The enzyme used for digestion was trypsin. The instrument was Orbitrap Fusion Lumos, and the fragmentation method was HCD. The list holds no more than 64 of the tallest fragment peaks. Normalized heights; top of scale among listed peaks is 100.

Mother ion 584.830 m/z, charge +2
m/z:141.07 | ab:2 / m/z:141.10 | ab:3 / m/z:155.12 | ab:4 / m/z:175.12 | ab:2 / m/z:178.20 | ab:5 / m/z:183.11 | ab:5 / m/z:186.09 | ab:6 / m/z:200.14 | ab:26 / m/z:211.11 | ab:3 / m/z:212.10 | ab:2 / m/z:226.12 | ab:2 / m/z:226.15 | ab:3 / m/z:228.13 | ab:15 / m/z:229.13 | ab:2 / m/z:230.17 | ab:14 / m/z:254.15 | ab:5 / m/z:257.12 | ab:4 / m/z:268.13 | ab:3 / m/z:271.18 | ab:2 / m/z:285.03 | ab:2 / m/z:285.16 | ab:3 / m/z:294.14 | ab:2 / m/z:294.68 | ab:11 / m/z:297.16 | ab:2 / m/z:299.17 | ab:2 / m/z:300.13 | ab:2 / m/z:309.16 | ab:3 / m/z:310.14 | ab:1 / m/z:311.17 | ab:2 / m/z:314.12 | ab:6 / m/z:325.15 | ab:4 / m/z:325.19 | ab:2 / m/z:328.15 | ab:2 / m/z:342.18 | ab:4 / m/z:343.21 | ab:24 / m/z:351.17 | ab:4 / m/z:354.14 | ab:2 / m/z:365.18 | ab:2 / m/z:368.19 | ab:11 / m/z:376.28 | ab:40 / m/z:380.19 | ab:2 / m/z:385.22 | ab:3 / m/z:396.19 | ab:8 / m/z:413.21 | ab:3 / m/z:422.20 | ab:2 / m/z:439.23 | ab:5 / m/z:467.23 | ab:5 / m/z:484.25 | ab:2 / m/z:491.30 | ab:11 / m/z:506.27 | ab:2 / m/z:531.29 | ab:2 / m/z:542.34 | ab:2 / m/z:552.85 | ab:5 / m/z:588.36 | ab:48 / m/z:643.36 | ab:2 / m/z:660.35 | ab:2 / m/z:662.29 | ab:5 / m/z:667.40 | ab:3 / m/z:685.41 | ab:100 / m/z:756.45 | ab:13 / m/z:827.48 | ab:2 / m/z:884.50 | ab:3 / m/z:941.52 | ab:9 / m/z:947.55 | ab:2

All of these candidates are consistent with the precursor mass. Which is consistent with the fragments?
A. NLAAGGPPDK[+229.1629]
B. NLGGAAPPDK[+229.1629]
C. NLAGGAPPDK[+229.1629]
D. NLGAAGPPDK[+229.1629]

NLGGAAPPDK[+229.1629], labeled B. Ion types: b and y; matched: 8 for A, 13 for B, 10 for C and 9 for D.

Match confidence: 99%
Peak identities: 376.28 (y1) | 491.30 (y2) | 588.36 (y3) | 685.41 (y4) | 756.45 (y5) | 827.48 (y6) | 884.50 (y7) | 941.52 (y8) | 228.13 (b2) | 285.16 (b3) | 342.18 (b4) | 413.21 (b5) | 484.25 (b6) | 667.40 (y4-H2O) | 211.11 (b2-NH3) | 268.13 (b3-NH3) | 325.15 (b4-NH3) | 396.19 (b5-NH3) | 467.23 (b6-NH3) | 660.35 (b8-H2O) | 200.14 (a2) | 385.22 (a5) | 186.09 (internal GGA) | 257.12 (internal GGAA) | 297.16 (internal GAAP) | 299.17 (internal LGGA) | 310.14 (internal PPD) | 230.17 (intact tag)